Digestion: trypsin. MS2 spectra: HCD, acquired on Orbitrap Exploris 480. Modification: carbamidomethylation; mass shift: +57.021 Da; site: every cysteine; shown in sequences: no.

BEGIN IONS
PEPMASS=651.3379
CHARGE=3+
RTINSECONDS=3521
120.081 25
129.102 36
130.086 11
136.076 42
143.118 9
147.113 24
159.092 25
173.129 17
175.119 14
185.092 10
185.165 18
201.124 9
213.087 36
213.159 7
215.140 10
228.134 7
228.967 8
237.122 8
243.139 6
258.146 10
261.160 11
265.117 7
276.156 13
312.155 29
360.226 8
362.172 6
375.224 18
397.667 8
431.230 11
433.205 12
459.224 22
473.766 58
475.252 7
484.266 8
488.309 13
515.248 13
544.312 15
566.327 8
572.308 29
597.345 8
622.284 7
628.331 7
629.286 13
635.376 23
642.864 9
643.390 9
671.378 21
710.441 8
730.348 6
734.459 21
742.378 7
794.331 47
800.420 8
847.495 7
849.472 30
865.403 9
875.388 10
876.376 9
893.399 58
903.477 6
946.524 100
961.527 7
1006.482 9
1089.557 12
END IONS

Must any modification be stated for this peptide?
The answer is no.

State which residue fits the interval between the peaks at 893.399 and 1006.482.
They sit 113.083 apart, and that matches leucine or isoleucine (L/I) (residue mass 113.084).

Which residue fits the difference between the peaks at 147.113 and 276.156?
The residue mass of glutamate (E) is 129.043, which matches the gap of 129.043.

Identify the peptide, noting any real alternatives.
YTNKDGDVLPDVFLVEK (confident, 99%)

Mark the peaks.
- 120.08: immonium F
- 129.10: y1-18
- 130.09: y1-17
- 136.08: immonium Y
- 147.11: y1
- 185.09: internal PD-28
- 185.17: internal VL-28
- 213.09: internal PD
- 213.16: internal VL
- 237.12: a2
- 258.15: y2-18
- 261.16: internal FL
- 265.12: b2
- 276.16: y2
- 312.16: internal PDV
- 360.23: internal VFL
- 362.17: internal DVF
- 375.22: y3
- 397.67: b7^2+
- 459.22: internal PDVF
- 473.77: y8^2+
- 475.25: internal DVFL
- 488.31: y4
- 572.31: internal PDVFL
- 622.28: b5
- 635.38: y5
- 671.38: internal PDVFLV
- 794.33: b7
- 849.47: y7
- 865.40: a8
- 875.39: b8-18
- 876.38: b8-17
- 893.40: b8
- 946.52: y8
- 1006.48: b9

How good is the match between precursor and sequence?
The calculated m/z is 651.3386, so the error is -1.0 ppm.

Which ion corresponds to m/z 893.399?
Identity of m/z 893.399: b8 - the first 8 residues (YTNKDGDV), charge 1+.